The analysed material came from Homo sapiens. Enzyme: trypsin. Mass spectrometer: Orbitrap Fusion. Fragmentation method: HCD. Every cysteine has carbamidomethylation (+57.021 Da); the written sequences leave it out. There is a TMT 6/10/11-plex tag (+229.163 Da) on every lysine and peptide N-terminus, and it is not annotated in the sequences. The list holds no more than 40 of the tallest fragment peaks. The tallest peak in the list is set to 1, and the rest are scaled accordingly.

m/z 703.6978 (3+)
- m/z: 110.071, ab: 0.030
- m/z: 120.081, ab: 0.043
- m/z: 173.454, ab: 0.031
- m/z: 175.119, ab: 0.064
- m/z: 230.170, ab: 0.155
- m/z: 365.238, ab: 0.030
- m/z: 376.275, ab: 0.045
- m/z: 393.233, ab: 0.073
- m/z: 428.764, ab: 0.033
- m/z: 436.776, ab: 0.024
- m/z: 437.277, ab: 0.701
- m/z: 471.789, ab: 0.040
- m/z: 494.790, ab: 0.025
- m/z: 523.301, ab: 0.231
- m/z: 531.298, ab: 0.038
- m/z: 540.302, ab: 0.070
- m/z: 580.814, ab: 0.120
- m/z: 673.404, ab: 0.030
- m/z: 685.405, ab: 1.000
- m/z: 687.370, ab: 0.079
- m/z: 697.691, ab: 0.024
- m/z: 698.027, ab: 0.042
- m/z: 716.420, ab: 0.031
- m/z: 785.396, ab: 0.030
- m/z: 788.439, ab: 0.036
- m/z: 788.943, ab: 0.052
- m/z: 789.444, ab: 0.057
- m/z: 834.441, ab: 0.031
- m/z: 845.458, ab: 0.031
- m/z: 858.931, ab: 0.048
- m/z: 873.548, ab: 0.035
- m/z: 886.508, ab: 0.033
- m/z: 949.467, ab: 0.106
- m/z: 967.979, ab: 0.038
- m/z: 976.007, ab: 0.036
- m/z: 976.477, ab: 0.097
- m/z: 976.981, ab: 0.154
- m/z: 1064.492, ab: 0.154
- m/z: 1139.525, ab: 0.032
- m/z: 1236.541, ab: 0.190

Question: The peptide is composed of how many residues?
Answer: It has 14 residues.

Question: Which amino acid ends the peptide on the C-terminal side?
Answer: Arginine (R).

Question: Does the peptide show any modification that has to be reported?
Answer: Yes, report deamidation on N8.

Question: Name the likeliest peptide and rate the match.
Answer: YFFFDDGN(deam)GLKGNR
Assignment confidence: firm, 99%

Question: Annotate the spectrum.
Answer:
  437.28 y6(2+)
  523.30 y8(2+)
  1236.54 b8
  230.17 whole tag
  1064.49 b6
  580.81 y9(2+)
  949.47 b5
  687.37 b3
  393.23 b1
  540.30 b2
  175.12 y1
  858.93 y13(2+)
  120.08 F immonium
  698.03 parent-NH3(3+)
  967.98 b13(2+)
  873.55 y6
  428.76 y6-NH3(2+)
  834.44 b4
  785.40 y12(2+)
  365.24 a1
  494.79 y7(2+)
  697.69 parent-H2O(3+)

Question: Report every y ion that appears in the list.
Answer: y1, y6, y7, y8, y9, y12 and y13.

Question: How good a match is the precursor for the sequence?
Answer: m/z calculated: 703.6984. Resulting error: -0.8 ppm.

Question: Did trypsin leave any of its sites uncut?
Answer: 1 left uncut: after K11.

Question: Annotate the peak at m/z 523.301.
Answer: m/z 523.301 is identified as y8(2+), representing the last 8 residues (GNGLKGNR), charge 2+.